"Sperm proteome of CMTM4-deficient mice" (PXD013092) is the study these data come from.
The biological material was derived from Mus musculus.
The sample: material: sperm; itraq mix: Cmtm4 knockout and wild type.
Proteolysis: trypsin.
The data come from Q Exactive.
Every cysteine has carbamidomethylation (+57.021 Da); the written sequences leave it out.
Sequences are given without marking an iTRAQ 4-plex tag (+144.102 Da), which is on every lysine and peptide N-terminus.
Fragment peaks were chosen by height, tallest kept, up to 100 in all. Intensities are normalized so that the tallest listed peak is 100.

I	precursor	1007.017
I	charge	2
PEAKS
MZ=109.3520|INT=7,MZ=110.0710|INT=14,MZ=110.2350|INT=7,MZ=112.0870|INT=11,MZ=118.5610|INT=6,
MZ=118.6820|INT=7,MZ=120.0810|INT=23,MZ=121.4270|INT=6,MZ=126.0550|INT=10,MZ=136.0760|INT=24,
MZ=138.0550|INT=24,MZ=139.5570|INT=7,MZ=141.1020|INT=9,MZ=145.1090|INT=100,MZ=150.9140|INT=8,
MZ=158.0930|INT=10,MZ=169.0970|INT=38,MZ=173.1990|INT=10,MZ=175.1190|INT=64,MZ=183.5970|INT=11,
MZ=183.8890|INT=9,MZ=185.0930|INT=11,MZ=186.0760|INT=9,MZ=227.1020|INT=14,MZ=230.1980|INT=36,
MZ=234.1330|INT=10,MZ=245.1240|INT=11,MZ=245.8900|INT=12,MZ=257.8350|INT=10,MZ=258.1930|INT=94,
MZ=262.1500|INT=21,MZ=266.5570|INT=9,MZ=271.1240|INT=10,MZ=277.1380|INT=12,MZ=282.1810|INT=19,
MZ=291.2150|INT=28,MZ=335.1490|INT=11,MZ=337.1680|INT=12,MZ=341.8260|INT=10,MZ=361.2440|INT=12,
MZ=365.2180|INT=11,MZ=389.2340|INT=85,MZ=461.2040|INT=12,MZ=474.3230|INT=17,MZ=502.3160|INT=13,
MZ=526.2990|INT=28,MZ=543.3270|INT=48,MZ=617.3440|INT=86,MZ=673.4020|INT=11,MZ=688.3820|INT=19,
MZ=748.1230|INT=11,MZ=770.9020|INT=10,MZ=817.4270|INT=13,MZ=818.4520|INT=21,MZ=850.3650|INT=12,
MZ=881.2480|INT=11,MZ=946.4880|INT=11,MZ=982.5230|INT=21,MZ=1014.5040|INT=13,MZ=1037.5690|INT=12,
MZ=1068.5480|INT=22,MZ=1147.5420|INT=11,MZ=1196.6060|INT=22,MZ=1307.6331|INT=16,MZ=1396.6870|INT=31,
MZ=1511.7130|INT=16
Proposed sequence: LMIDAEQSYFQPAISR (confidence 99%)
Chemical formula: C87[13C]3H141N22[15N]O27S | Taxon: Mus musculus | Observed mass: 2012.019 Da | Order not fixed by the main ion series: S8-Y9, F10-Q11, P12-I14
Annotation: 175.1190 y1+ +R, 262.1500 y2+ +S, 543.3270 y5+ +PAI, 818.4520 y7+ +FQ, 1068.5480 y9+ +SY, 1196.6060 y10+ +Q, 1396.6870 y12+ +AE, 1511.7130 y13+ +D, 258.1930 b1+ +L, 389.2340 b2+ +M, 502.3160 b3+ +I, 617.3440 b4+ +D, 688.3820 b5+ +A, 817.4270 b6+ +E, 158.0930 y1-NH3+, 245.1240 y2-NH3+, 526.2990 y5-NH3+, 1307.6331 y11-H2O+, 1014.5040 b8-H2O+, 230.1980 a1+, 474.3230 a3+, 141.1020 internal-PA-CO, 169.0970 internal-PA, 282.1810 internal-PAI, 112.0870 immonium R-NH3, 120.0810 immonium F, 136.0760 immonium Y, 145.1090 whole tag